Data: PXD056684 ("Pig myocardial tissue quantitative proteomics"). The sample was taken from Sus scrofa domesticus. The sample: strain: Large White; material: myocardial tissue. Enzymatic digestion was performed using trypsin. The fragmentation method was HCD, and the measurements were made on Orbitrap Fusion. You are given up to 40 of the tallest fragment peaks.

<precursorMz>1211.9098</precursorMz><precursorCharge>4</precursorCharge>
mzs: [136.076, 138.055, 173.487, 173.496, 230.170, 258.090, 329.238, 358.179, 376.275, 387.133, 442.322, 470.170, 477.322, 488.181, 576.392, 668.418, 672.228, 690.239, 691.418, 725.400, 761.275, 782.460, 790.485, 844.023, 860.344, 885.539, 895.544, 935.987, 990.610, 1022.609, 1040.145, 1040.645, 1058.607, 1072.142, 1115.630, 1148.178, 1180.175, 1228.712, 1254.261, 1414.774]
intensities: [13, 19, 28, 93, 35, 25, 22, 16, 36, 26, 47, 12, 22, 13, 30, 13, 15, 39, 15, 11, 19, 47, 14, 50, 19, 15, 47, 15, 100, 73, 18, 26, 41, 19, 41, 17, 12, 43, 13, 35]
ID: (tmt)-VLPENIYGIGEPC(cam)ETSDAVLVSEVPLM(ox)PTK(tmt)LEVVDVTK(tmt)
Assignment confidence: highly likely
Could also be: none
Modifications: a TMT 6/10/11-plex tag on the N-terminus, carbamidomethylation on C13, oxidation on M27, a TMT 6/10/11-plex tag on K30 and a TMT 6/10/11-plex tag on K38
Formula: C208[13C]12H362N45[15N]3O68S2
Theoretical neutral mass: 4843.6099 Da
Precursor error: +0.0 ppm
Intensity explained: 78%
Labelled peaks: 990.610 is y14-CH4SO 2+, 1022.609 is y14 2+, 844.023 is y11 2+, 895.544 is b6, 442.322 is b2, 782.460 is b5, 1228.712 is b9, 1115.630 is b8, 1058.607 is b7, 690.239 is internal PC(cam)ETSD, 376.275 is y1, 1414.774 is b11, 230.170 is cleaved tag, 576.392 is y3, 387.133 is internal EPC(cam), 1040.645 is y15-CH4SO 2+ isotope, 258.090 is internal PC(cam), 477.322 is y2, 329.238 is b1, 1072.142 is y15 2+, 1040.145 is y15-CH4SO 2+, 1148.178 is y17-CH4SO 2+, 358.179 is internal PLM(ox), 691.418 is y4, 790.485 is y5, 488.181 is internal PC(cam)ET, 136.076 is Y immonium, 668.418 is b4, 1180.175 is y17 2+